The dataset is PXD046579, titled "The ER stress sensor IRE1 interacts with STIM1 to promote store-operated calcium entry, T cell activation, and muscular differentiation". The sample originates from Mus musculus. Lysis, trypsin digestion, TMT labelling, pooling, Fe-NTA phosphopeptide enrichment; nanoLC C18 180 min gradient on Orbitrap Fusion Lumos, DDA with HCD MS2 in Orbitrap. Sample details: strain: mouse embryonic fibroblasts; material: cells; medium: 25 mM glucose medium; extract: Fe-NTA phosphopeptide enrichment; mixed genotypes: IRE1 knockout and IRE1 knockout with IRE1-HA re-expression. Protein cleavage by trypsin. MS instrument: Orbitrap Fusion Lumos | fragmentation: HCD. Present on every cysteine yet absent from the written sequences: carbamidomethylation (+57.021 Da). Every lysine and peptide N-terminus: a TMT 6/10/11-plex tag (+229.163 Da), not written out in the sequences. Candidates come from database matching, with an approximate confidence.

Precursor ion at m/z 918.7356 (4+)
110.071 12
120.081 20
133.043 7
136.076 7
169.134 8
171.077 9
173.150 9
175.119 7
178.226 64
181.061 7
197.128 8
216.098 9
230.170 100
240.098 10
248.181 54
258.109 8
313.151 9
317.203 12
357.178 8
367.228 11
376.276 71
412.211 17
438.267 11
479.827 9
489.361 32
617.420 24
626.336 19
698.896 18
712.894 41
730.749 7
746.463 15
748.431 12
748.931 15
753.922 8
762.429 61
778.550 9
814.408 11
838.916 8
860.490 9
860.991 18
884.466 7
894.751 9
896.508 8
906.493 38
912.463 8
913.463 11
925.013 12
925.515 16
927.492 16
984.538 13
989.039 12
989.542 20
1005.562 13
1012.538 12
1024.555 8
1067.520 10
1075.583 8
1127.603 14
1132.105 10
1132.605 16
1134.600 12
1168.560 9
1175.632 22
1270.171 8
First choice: HAIEEEEKVPVEQATNFQEVCEQIK, probability 99%
Calculated monoisotopic mass: 3670.9121 Da; Precursor error: +0.3 ppm; Bond coverage: 17 of 24; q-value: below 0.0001
Identified fragments:
110.071 12 imm(H)
120.081 20 imm(F)
133.043 7 imm(C(cam))
136.076 7 unassigned
169.134 8 unassigned
171.077 9 unassigned
173.150 9 unassigned
175.119 7 unassigned
178.226 64 unassigned
181.061 7 unassigned
197.128 8 unassigned
216.098 9 unassigned
230.170 100 intact tag
240.098 10 unassigned
248.181 54 unassigned
258.109 8 unassigned
313.151 9 unassigned
317.203 12 unassigned
357.178 8 internal-VEQ
367.228 11 b1
376.276 71 y1
412.211 17 unassigned
438.267 11 b2
479.827 9 unassigned
489.361 32 y2
617.420 24 y3
626.336 19 unassigned
698.896 18 unassigned
712.894 41 b8^2+
730.749 7 unassigned
746.463 15 y4
748.431 12 unassigned
748.931 15 unassigned
753.922 8 b9-NH3^2+
762.429 61 b9^2+
778.550 9 unassigned
814.408 11 unassigned
838.916 8 unassigned
860.490 9 b11^2+
860.991 18 b11^2+ 13C
884.466 7 unassigned
894.751 9 unassigned
896.508 8 unassigned
906.493 38 y5
912.463 8 y13^2+
913.463 11 unassigned
925.013 12 b12^2+
925.515 16 b12^2+ 13C
927.492 16 unassigned
984.538 13 unassigned
989.039 12 b13^2+
989.542 20 b13^2+ 13C
1005.562 13 y6
1012.538 12 unassigned
1024.555 8 b14^2+
1067.520 10 b7
1075.583 8 unassigned
1127.603 14 unassigned
1132.105 10 b16^2+
1132.605 16 b16^2+ 13C
1134.600 12 y7
1168.560 9 unassigned
1175.632 22 unassigned
1270.171 8 unassigned